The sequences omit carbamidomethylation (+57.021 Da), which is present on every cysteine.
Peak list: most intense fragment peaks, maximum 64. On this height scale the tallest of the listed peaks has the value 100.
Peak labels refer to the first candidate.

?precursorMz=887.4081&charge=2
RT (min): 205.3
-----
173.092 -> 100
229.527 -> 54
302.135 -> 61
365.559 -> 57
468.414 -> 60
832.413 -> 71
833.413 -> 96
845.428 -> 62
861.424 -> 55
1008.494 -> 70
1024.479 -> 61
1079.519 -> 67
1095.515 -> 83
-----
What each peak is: b(2) = 173.092; b(3) = 302.135; y(7) = 861.424; y(8) = 1024.479; y(9) = 1095.515
Sequence: TAEYDVAYGESH(+15.99)LFR
P(correct): 30%
Observed mass: 1772.802 Da

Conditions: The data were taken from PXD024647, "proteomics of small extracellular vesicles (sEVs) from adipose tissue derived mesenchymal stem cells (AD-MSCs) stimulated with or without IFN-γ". The sample is from Homo sapiens. Sample conditions: strain: adipose tissue-derived mesenchymal stem cells (passage 4); material: small extracellular vesicles from culture supernatant; treatment: none (control); medium: serum-free advanced DMEM with GlutaMAX; time: 48 h conditioning; extract: ultracentrifugation-enriched small extracellular vesicles, tryptic digest. Proteins were proteolysed with trypsin. MS used: Q Exactive HF.